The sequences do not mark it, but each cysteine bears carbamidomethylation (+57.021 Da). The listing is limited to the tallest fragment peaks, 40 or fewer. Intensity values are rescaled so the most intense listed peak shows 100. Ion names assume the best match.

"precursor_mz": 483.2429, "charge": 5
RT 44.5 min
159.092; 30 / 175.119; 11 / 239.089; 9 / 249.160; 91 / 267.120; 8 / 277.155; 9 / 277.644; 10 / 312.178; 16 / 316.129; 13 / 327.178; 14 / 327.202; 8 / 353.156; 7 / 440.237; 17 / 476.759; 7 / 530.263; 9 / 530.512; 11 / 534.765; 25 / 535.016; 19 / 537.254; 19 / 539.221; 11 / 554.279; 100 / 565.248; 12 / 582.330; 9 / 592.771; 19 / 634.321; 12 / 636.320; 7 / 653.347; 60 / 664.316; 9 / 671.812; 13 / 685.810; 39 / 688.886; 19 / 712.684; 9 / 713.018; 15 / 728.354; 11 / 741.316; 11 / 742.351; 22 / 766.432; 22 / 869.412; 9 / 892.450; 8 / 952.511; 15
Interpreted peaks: {"y(4)": 554.279, "a(2)": 249.160, "y(5)": 653.347, "immonium W": 159.092, "y(6)": 766.432, "y(4)-NH3": 537.254, "y(3)": 440.237, "y(2)": 312.178, "y(18)+++ isotope": 713.018, "y(7)": 952.511, "y(5)++": 327.178, "internal-WE": 316.129, "y(9)++": 634.321, "y(1)": 175.119, "y(4)++": 277.644, "y(18)+++": 712.684, "b(2)": 277.155, "internal-LVN": 327.202, "y(14)++": 892.450, "internal-GTGH": 353.156, "y(5)-NH3": 636.320, "y(7)++": 476.759}
Best hit: YIGTGHADTTKWEWLVNQHR, 99%
Theoretical neutral mass: 2411.1771 Da; Mass error: +0.4 ppm; Explained intensity: 65%; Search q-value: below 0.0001; Protein: Splicing factor 3B subunit 5 (SF3B5, Q9BWJ5); Residues: 18-37; Observed mass: 2411.178 Da; Order taken from the database: Y1-I2, G3-H6, A7-K11, W12-E13

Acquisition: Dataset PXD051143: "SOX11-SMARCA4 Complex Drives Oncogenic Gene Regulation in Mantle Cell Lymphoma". The sample was taken from Homo sapiens. Recorded for this sample: strain: JVM2; material: nuclear protein extract; genotype: BioID2 only (control); treatment: doxycycline 0.1 ug/mL and biotin 50 uM; time: 24 h; extract: streptavidin pull-down of biotinylated proteins. The peptides come from proteins digested with trypsin. Recorded with HCD fragmentation (instrument: Orbitrap Fusion Lumos).